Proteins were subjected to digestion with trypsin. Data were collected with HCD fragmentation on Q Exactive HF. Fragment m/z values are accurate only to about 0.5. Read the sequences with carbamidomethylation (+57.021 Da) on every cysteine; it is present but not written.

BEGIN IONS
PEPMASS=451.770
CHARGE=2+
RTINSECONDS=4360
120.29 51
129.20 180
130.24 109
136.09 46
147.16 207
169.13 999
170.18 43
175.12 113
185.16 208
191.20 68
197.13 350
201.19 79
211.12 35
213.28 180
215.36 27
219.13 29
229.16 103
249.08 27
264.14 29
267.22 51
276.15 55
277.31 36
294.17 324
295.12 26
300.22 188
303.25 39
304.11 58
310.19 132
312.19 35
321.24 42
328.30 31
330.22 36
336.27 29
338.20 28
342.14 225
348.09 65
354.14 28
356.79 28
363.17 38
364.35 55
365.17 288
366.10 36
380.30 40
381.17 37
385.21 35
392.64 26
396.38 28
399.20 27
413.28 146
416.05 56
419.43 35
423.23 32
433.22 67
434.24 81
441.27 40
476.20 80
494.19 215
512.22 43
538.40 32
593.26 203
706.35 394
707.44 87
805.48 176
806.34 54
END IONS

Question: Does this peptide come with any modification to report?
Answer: Modifications to report: none.

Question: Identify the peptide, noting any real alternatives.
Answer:
#1 PVIVEAFK (0.99)

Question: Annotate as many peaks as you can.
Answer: 147.16 y1 +K, 294.17 y2 +F, 365.17 y3 +A, 494.19 y4 +E, 593.26 y5 +V, 706.35 y6 +I, 805.48 y7 +V, 197.13 b2 +PV, 310.19 b3 +I, 538.40 b5 +VE, 276.15 y2-H2O, 476.20 y4-H2O, 169.13 a2, 366.10 y3 M+1, 707.44 y6 M+1, 806.34 y7 M+1

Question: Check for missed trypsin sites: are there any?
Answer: Missed cleavages: none.

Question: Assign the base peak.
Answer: Peak at m/z 169.13, assigned a2: the first 2 residues (PV), charge 1+, minus CO.

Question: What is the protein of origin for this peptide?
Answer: Regulation of nuclear pre-mRNA domain-containing protein 1A (RPRD1A, Q96P16), residues 83 to 90.

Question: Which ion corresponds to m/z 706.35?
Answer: The peak at m/z 706.35 is assigned to y6, which represents the last 6 residues (IVEAFK), charge 1+.